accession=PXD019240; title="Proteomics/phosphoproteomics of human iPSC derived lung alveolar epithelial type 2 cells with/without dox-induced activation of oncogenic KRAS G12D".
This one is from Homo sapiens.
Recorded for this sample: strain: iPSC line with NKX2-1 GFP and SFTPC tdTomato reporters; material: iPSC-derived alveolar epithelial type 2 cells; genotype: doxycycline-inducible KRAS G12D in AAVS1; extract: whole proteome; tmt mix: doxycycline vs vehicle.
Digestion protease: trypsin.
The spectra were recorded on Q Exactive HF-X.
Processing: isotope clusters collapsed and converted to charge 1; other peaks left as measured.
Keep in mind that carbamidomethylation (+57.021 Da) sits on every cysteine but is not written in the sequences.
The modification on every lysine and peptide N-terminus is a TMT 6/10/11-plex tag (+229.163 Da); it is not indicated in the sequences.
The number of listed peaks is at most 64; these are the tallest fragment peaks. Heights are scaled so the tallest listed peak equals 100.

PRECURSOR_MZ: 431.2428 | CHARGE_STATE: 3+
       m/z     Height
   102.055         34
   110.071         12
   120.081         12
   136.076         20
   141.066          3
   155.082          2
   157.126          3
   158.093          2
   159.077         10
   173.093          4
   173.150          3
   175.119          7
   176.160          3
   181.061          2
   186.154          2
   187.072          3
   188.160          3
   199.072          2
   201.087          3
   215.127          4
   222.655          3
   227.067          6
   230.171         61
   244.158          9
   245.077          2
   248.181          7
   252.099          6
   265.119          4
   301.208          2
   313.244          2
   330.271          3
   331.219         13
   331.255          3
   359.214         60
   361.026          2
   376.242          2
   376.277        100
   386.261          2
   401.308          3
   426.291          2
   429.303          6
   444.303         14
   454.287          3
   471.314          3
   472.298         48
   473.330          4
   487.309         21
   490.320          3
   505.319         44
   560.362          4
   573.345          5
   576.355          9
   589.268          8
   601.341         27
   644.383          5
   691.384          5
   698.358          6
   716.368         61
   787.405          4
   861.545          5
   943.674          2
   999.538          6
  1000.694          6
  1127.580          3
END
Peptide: EIEDAEK
Reliability: uncertain, 50%
Also possible: ELEDAEK (uncertain, 50%)
Measured neutral mass: 1290.707 Da
Fragment matches, assuming the first: 102.055 = imm(E), 159.077 = int. DA-CO, 173.093 = int. AE-CO, 187.072 = int. DA, 201.087 = int. AE, 227.067 = int. ED-H2O, 230.171 = whole tag, 244.158 = y2-H2O^2+, 245.077 = int. ED, 331.219 = a1, 359.214 = b1, 376.277 = y1, 444.303 = a2, 454.287 = b2-H2O, 472.298 = b2, 487.309 = y2-H2O, 505.319 = y2, 573.345 = a3, 576.355 = y3, 601.341 = b3, 691.384 = y4, 698.358 = b4-H2O, 716.368 = b4, 787.405 = b5